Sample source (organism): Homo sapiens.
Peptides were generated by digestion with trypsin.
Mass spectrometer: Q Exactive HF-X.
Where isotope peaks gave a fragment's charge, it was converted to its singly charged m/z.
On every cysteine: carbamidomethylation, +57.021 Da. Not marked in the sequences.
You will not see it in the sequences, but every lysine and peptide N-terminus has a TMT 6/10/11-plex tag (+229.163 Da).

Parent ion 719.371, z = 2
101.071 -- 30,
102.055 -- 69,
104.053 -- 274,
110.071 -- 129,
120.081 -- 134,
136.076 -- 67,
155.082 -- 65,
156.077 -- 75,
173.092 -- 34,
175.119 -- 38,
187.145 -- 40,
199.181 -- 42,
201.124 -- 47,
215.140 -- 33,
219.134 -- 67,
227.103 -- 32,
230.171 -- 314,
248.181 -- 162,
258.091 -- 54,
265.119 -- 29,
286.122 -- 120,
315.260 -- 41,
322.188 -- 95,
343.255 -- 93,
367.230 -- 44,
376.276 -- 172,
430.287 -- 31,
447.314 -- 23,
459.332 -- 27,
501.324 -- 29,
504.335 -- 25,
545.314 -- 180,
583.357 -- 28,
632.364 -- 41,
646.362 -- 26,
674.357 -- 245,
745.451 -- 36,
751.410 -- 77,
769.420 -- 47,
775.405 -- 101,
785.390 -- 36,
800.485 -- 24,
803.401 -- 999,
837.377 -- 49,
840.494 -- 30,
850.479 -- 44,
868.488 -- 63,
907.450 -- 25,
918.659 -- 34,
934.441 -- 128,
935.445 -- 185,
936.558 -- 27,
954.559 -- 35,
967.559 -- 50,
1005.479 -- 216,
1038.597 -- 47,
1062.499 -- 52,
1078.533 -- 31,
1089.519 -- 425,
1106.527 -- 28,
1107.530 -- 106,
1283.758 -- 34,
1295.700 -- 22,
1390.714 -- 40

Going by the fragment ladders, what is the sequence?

The neutral mass of the precursor (m/z 719.371, 2+) is 1436.727 Da.

b ladder (N-terminus first), start = proton (1.007):
b1 343.255: +342.248 = L/I with the terminal +229.16
b2 430.287: +87.032 = S
b3 545.314: +115.027 = D
b4 674.357: +129.043 = E
b5 803.401: +129.044 = E
b6 934.441: +131.040 = M
b7 1005.479: +71.038 = A
b8 1106.527: +101.048 = T
(MH+ - H2O) less the final b ion: 313.20 = an unresolved gap

Combined: LSDEEMAT[313.20]. These steps give only the mass of each gap. Mass does not tell L from I, so L stands for either.

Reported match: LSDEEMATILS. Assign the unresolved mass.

Gap 313.20 -> ILS (313.200)
Calculated mass 1436.727 Da; observed 1436.727 Da.

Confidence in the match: high
Annotated peaks: {"b5": 803.401, "whole tag": 230.171, "Imm-M": 104.053, "b4": 674.357, "b7": 1005.479, "b3": 545.314, "b6": 934.441, "a5": 775.405, "b1": 343.255, "Imm-E": 102.055, "y2": 219.134, "internal-AT-H2O": 155.082, "y2-H2O": 201.124, "a1": 315.260, "internal-TI-CO": 187.145, "b5-H2O": 785.390, "internal-AT": 173.092, "internal-TI": 215.140, "b2": 430.287, "a8": 1078.533, "b8": 1106.527, "a4": 646.362}